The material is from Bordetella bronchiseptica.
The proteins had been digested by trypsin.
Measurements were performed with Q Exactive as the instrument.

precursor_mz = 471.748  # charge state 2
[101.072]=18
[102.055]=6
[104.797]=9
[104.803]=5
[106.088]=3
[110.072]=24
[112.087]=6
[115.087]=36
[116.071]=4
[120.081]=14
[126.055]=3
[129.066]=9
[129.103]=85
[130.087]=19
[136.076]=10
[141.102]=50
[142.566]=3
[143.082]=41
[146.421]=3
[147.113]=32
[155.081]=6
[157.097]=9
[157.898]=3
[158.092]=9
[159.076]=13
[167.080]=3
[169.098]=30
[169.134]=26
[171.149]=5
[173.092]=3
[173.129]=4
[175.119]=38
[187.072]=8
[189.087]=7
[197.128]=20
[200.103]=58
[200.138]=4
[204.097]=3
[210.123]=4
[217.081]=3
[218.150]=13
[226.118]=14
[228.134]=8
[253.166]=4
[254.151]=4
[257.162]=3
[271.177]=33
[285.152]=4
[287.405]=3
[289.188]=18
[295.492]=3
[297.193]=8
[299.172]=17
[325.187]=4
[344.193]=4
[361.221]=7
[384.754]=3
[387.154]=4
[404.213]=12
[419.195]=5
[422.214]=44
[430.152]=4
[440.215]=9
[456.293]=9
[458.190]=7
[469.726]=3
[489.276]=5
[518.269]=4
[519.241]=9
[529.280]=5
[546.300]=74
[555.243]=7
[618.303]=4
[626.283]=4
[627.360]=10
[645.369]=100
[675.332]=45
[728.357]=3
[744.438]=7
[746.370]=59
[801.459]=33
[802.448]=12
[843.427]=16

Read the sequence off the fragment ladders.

Neutral mass 941.481 Da (precursor m/z 471.748, 2+).

y ions, from the C-terminus, starting at water plus a proton (19.018):
y1 147.113: +128.095 = K
y2 218.150: +71.037 = A
y3 289.188: +71.038 = A
y4 404.213: +115.025 = D
y5 519.241: +115.028 = D
y? 675.332: +156.091 = a gap, perhaps R, or G + V
y? 746.370: +71.038 = A
y? 843.427: +97.057 = P
Going from the last y ion to the whole peptide (MH+): 99.06 = V

b series, read from the N-terminus, starting from a proton (1.007):
b2 197.128: +196.121 = a gap, perhaps P + V
b? 325.187: +128.059 = a gap, perhaps Q, or A + G

From b 325.187, y 675.332 and the neutral mass: 57.02 = G
From b 325.187, y 519.241 and the neutral mass: 99.07 = V

Calculated mass 941.482 Da; matched peptide VPAGVDDAAK.

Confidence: 99%
Fragment ions:
y_1-H2O: 129.103
y_8: 746.370
y_7: 675.332
y_9++: 422.214
y_3-H2O: 271.177
y_1: 147.113
a_2: 169.134
b_2: 197.128
y_1-NH3: 130.087
y_3: 289.188
y_9: 843.427
int(PAG): 226.118
y_2: 218.150
y_4: 404.213
y_5: 519.241
int(PAGVD): 440.215
a_4: 297.193
int(AGV): 228.134
int(PAGVDD): 555.243
y_2-H2O: 200.138
b_4: 325.187
int(GVDD): 387.154
y_8-H2O: 728.357
Likely interfering peptide: AAGVVGQSVR (2+, m/z 472.27): b_2 143.082, y_1 175.119, b_3 200.103, b_4 299.172, y_3 361.221, y_4 489.276, y_5 546.300, y_6 645.369, y_7 744.438, y_8 801.459